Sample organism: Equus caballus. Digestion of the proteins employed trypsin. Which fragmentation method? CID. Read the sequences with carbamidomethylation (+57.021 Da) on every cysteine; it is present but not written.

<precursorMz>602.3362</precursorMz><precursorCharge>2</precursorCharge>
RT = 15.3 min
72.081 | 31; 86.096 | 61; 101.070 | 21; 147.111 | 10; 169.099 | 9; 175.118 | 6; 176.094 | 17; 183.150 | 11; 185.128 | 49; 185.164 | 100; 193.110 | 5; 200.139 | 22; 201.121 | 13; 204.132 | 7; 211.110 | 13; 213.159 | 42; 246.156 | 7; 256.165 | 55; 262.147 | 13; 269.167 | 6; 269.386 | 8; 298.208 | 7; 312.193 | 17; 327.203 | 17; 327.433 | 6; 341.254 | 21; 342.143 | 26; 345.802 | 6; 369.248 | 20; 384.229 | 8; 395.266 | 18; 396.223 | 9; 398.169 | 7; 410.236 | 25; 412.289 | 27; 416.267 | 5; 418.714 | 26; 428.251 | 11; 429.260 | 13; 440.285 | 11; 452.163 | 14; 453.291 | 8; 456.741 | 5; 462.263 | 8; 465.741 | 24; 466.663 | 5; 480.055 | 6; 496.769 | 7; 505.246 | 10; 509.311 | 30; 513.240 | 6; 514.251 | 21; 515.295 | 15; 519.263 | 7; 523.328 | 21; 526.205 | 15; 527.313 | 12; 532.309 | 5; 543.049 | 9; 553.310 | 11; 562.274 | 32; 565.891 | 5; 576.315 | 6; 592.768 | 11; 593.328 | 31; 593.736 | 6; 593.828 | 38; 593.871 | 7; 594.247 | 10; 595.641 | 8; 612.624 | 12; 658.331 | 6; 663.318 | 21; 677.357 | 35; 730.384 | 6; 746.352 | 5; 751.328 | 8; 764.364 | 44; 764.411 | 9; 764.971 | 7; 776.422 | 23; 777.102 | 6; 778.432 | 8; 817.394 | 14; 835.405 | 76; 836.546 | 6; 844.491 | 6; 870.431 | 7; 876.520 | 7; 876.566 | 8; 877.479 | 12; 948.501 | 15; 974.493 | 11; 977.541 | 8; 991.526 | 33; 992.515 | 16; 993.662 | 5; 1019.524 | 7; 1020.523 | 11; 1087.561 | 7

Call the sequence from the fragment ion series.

The uncharged mass of the precursor at m/z 602.3362 (2+) is 1202.658 Da.

y series read C-terminus first; origin at water plus a proton (19.018):
y1 175.118: +156.100 = R
y2 262.147: +87.029 = S
y4 462.263: +200.116 = a gap that could be L/I + S, or T + V
y5 576.315: +114.052 = N
y6 677.357: +101.042 = T
y7 776.422: +99.065 = V
y8 877.479: +101.057 = T
y9 991.526: +114.047 = N
Whole peptide (MH+) minus the last y ion: 212.14 = a gap that could be L/I + V

b-ion ladder, read starting at the N-terminus, from a single proton (1.007):
b2 213.159: +212.152 = a gap that could be L/I + V
b3 327.203: +114.044 = N
b4 428.251: +101.048 = T
b5 527.313: +99.062 = V

That gives <212.152>NTVTN<200.116>SR; these steps do not settle the rest.

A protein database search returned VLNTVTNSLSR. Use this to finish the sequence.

VL accounts for the 212.152 gap (calc. 212.152).
SL accounts for the 200.116 gap (calc. 200.116).
Calculated mass 1202.662 Da; observed 1202.658 Da.

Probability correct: 99%
Matched peaks: 72.081 [imm V] | 86.096 [imm L/I] | 175.118 [y(1)] | 185.164 [a(2)] | 213.159 [b(2)] | 262.147 [y(2)] | 327.203 [b(3)] | 410.236 [b(4)-H2O] | 428.251 [b(4)] | 462.263 [y(4)] | 509.311 [b(5)-H2O] | 527.313 [b(5)] | 576.315 [y(5)] | 593.328 [p-H2O++] | 593.828 [p-NH3++] | 677.357 [y(6)] | 776.422 [y(7)] | 877.479 [y(8)] | 974.493 [y(9)-NH3] | 991.526 [y(9)] | 1087.561 [y(10)-NH3]